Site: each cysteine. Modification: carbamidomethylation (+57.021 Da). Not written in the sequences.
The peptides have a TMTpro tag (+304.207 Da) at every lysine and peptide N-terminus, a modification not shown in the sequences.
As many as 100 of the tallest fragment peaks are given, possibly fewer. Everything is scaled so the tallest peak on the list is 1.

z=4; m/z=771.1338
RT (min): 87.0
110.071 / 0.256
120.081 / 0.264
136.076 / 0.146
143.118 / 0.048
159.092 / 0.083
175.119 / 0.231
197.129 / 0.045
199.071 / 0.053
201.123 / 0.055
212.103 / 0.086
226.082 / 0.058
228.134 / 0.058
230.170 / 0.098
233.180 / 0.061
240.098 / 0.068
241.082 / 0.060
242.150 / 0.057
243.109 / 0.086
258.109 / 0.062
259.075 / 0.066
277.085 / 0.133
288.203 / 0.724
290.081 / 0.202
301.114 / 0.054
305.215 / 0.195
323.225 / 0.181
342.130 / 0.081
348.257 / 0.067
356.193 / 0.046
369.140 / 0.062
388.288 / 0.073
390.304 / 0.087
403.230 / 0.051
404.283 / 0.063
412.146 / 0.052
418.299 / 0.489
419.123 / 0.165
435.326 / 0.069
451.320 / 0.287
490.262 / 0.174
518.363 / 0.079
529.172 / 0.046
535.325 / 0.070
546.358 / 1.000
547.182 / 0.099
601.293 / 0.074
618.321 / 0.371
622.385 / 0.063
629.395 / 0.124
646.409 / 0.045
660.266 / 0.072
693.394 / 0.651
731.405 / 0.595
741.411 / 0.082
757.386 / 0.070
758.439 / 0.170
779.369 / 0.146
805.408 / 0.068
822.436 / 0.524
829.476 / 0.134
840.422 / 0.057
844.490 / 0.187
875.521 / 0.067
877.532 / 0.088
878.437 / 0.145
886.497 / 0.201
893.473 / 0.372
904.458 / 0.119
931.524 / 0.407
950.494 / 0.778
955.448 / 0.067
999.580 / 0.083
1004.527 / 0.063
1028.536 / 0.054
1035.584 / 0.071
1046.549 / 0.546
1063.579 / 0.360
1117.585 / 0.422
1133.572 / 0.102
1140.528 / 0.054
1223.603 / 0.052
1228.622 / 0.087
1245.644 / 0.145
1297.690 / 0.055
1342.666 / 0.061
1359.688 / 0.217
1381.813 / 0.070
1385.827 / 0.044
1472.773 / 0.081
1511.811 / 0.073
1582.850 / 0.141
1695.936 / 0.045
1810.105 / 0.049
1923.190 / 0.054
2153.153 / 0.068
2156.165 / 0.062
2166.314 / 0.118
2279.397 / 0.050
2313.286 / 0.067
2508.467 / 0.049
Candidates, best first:
1) LQM(ox)EAGLCEEQLNQADSLLQSDIR [secure]
Mods: oxidation on M3 | Precursor mass error: -0.6 ppm | Cleavages seen: 21 of 23 | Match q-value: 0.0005 | Protein's organism: Rattus norvegicus | Precursor neutral mass: 3080.506 Da | Residues the ladder does not order: E9-Q11
Fragment assignments: b2 at 546.358; b6 at 950.494; y2 at 288.203; b3 at 693.394; y6 at 731.405; y9 at 1046.549; b4 at 822.436; b1 at 418.299; y10 at 1117.585; y8 at 931.524; b5 at 893.473; y5 at 618.321; b7 at 1063.579; y1 at 175.119; y12 at 1359.688; internal-CE at 290.081; b6-CH4SO at 886.497; intact tag at 305.215; y7 at 844.490; y4 at 490.262; b4-CH4SO at 758.439; internal-CEE at 419.123; y11 at 1245.644; b5-CH4SO at 829.476; internal-M(ox)E at 277.085; b3-CH4SO at 629.395; internal-CEEQ at 547.182; y11-NH3 at 1228.622; a1 at 390.304; internal-NQ at 243.109; b7-CH4SO at 999.580; y13 at 1472.773; a2 at 518.363; y5-NH3 at 601.293; a7 at 1035.584; b4-NH3 at 805.408; internal-EQ-H2O at 240.098; internal-M(ox)E-H2O at 259.075; internal-EQ at 258.109; y12-NH3 at 1342.666; internal-LN at 228.134; internal-QL at 242.150; internal-SL at 201.123; y9-H2O at 1028.536; b8 at 1223.603; y3 at 403.230; internal-QLN at 356.193

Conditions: The sample material stems from Rattus norvegicus. Recorded for this sample: material: hippocampus; time: aged (70 weeks old at start); tmt mix: ethanol gavage and water gavage rats; fraction: 13. Enzyme: trypsin. Instrument = Q Exactive HF.